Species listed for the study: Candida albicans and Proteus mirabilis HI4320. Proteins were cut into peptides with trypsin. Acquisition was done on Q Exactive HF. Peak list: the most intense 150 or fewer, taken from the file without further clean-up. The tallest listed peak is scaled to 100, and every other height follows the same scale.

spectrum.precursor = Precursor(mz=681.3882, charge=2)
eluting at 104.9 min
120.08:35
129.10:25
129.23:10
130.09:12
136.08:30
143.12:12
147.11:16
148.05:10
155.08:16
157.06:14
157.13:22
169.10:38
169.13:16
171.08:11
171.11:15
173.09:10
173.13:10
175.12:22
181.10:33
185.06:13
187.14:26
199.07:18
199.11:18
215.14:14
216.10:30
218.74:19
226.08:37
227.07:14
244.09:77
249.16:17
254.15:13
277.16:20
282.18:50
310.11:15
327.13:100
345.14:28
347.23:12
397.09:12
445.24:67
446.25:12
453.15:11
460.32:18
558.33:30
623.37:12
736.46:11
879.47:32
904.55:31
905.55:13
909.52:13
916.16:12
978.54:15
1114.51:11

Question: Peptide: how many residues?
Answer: It has 12 residues.

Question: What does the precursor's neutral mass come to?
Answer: 1360.762 Da. Working: subtract the proton mass 1.00728 from the m/z, then multiply by 2.

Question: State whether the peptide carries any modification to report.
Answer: No, none.

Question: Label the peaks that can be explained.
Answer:
| m/z | ion |
|---|---|
| 147.11 | y1 |
| 347.23 | y3 |
| 460.32 | y4 |
| 623.37 | y5 |
| 736.46 | y6 |
| 904.55 | y8 |
| 244.09 | b2 |
| 345.14 | b3 |
| 129.10 | y1-H2O |
| 130.09 | y1-NH3 |
| 226.08 | b2-H2O |
| 227.07 | b2-NH3 |
| 327.13 | b3-H2O |
| 216.10 | a2 |
| 282.18 | internal IPA |
| 445.24 | internal PAIY |
| 558.33 | internal PAIYI |
| 136.08 | Imm-Y |
| 446.25 | internal PAIY isotope |
| 905.55 | y8 isotope |

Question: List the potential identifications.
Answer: NETIPAIYIVTK - high, 99%